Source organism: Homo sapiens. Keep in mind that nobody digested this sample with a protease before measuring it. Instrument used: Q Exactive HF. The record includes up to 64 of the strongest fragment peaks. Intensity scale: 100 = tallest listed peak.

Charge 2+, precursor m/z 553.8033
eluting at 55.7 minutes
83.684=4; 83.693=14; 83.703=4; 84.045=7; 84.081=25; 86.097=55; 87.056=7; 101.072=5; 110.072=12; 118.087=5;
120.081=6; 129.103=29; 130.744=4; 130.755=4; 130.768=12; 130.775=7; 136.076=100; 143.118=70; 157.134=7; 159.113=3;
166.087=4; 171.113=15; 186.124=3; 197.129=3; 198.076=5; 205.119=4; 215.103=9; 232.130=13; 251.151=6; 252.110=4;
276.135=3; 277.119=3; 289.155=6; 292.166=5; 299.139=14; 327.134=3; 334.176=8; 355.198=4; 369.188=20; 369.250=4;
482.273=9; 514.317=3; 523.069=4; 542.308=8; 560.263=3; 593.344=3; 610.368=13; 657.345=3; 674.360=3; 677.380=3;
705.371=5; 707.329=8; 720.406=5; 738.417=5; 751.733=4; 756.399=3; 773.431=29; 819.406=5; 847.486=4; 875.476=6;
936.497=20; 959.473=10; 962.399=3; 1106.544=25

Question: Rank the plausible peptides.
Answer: GLYYKLHNV, 99%

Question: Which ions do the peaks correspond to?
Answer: 84.081 imm(K-NH3); 86.097 imm(L/I); 87.056 imm(N); 110.072 imm(H); 118.087 y1; 136.076 imm(Y); 143.118 a2; 171.113 b2; 215.103 y2-NH3; 232.130 y2; 251.151 LH internal; 252.110 HN internal; 292.166 YK internal; 299.139 YY-CO internal; 327.134 YY internal; 334.176 b3; 369.188 y3; 482.273 y4; 542.308 YKLH internal; 593.344 y5-NH3; 610.368 y5; 720.406 b6-H2O; 738.417 b6; 756.399 y6-NH3; 773.431 y6; 847.486 a7; 875.476 b7; 936.497 y7

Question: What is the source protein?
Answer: Endothelial transcription factor GATA-2 (GATA2, P23769), residues 374 to 382.

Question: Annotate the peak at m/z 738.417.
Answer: The ion at m/z 738.417 is b6, corresponding to the first 6 residues (GLYYKL), charge 1+.